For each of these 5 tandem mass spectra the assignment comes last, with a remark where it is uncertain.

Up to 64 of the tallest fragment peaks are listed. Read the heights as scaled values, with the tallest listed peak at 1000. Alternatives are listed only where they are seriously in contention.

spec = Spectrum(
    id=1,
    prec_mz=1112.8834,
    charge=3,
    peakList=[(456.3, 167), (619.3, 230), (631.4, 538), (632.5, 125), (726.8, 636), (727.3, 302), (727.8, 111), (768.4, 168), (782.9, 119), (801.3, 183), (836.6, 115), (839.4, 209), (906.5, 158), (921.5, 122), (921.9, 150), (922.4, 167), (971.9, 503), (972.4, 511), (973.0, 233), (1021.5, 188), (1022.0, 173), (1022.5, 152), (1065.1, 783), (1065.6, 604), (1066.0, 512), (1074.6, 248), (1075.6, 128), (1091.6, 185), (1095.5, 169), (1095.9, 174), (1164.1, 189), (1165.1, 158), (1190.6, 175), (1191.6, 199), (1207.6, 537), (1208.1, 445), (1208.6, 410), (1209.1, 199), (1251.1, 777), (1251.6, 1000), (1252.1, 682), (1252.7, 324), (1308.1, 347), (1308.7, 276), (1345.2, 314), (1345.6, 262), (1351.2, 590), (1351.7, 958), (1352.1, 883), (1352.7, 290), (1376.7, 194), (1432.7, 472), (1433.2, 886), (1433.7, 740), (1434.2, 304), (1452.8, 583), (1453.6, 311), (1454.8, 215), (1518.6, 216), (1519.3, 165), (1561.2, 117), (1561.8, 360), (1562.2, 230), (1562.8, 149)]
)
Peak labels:
y6+: 631.4
y7+: 768.4
y8+: 839.4
y14+: 1452.8
y18++: 921.9
y19++: 972.4
y20++: 1021.5
y21++: 1065.1
y23++: 1164.1
y24++: 1207.6
y25++: 1251.1
y26++: 1308.1
y27++: 1351.7
y28++: 1433.2
y31++: 1561.2
b8+: 836.6
b5-NH3+: 456.3
b6-NH3+: 619.3
b12-H2O+: 1190.6
b14-H2O+: 1376.7
b16-H2O++: 782.9
b22++ or b11-H2O+: 1091.6
y6+ isotope: 632.5
y14+ isotope: 1453.6
Ranking: {"QSSGLYSLSSVVSVTSSSQPVTCNVAHPATNTK": "90%"}

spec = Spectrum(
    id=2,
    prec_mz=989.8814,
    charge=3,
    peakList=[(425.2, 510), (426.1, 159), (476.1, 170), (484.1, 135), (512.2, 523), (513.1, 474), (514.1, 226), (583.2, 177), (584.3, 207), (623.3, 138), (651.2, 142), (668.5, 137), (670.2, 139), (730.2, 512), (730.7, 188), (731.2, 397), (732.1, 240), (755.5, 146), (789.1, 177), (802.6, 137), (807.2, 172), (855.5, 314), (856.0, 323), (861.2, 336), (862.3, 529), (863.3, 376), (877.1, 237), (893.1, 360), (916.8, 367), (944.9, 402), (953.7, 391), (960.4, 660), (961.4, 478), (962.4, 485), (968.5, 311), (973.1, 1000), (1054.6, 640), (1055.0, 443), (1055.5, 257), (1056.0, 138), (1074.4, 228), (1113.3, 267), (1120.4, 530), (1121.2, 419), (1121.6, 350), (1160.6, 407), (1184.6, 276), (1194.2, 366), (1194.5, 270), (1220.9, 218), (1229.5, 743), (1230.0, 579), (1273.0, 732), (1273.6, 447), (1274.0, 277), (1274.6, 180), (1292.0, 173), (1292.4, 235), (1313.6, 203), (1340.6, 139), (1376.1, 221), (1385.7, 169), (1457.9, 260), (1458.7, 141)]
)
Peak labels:
y3+: 425.2
y4+: 512.2
y5+: 583.2
y6+: 730.2
y7+: 861.2
y8+: 960.4
y10+: 1160.6
b6+: 651.2
b15++: 855.5
a6+: 623.3
y3+ isotope: 426.1
y8+ isotope: 961.4
Ranking: {"SISVYTPLIYVFILVVSLVMFASSYR": "90%"}

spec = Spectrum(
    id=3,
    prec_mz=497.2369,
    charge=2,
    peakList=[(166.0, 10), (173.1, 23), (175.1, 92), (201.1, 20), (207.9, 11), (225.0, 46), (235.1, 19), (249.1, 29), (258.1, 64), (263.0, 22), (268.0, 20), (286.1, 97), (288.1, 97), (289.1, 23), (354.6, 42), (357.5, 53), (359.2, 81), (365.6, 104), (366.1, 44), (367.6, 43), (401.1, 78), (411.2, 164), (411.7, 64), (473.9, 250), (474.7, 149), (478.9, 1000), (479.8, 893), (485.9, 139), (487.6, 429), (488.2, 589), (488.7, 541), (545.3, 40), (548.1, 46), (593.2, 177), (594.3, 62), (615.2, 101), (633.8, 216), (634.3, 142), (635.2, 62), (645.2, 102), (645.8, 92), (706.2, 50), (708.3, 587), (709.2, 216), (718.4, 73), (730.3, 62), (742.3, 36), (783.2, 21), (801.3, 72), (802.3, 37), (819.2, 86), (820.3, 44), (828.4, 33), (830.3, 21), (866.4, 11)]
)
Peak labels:
y1+: 175.1
y2+: 288.1
y3+: 359.2
y5+: 593.2
y6+: 708.3
y6++: 354.6
y7++: 411.2
b2+: 173.1
b3+: 286.1
b4+: 401.1
b5+: 548.1
b6+: 635.2
b7+: 706.2
b8+: 819.2
b3-H2O+: 268.0
b8-H2O+: 801.3
a3+: 258.1
parent-H2O++: 488.2
y5+ isotope: 594.3
y6+ isotope: 709.2
b8-H2O+ isotope: 802.3
b8+ isotope: 820.3
Ranking: {"DGLDM[Oxidation]SAIR": "99%"}

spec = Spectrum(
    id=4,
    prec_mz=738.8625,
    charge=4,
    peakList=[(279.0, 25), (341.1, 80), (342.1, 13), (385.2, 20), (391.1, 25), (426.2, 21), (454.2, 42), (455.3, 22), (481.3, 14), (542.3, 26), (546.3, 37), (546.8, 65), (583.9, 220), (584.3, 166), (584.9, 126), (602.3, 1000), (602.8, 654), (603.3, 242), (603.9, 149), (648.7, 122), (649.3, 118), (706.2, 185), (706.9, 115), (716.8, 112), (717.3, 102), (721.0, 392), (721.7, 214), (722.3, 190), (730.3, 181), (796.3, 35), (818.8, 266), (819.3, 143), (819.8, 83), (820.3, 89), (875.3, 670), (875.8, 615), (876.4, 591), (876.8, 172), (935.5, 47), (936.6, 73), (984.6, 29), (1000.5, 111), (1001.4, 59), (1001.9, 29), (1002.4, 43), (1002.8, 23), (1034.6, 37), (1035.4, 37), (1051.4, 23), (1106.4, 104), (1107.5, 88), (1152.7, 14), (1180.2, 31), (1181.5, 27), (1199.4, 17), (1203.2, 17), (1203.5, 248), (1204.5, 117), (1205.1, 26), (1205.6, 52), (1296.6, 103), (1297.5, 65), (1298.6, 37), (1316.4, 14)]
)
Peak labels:
y3+: 391.1
y10+: 1106.4
y11+: 1203.5
y11++: 602.3
b12+: 1296.6
b15++: 818.8
b16++: 875.3
b16+++: 584.3
y13-H2O++: 706.9
b7-H2O+: 722.3
b12++ or b18+++: 648.7
y10+ isotope: 1107.5
y11+ isotope: 1204.5
b12+ isotope: 1297.5
Ranking: {"SHCIAEVEKDAIPENLPPLTADFAEDK": "90%"}

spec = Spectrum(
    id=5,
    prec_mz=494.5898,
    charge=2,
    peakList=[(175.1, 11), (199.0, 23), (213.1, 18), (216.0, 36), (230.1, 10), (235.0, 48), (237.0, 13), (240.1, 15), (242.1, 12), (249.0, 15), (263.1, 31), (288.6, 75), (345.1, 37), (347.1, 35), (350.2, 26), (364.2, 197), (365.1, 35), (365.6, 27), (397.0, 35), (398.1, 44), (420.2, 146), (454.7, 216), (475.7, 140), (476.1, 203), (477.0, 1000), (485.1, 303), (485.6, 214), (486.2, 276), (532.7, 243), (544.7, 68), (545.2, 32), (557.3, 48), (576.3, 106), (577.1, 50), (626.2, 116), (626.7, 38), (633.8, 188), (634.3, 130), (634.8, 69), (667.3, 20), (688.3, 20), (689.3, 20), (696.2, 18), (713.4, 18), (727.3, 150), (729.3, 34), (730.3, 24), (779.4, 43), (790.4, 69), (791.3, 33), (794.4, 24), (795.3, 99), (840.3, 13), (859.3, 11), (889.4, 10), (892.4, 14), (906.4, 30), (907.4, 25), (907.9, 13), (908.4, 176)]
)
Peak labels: -
Ranking: unidentified

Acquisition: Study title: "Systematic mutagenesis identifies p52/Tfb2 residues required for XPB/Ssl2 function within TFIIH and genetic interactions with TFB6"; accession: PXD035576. The sample analysed here came from Saccharomyces cerevisiae. The enzyme used for digestion was trypsin. Instrument | Orbitrap Eclipse. The fragment scans are low resolution (about ±0.5 m/z).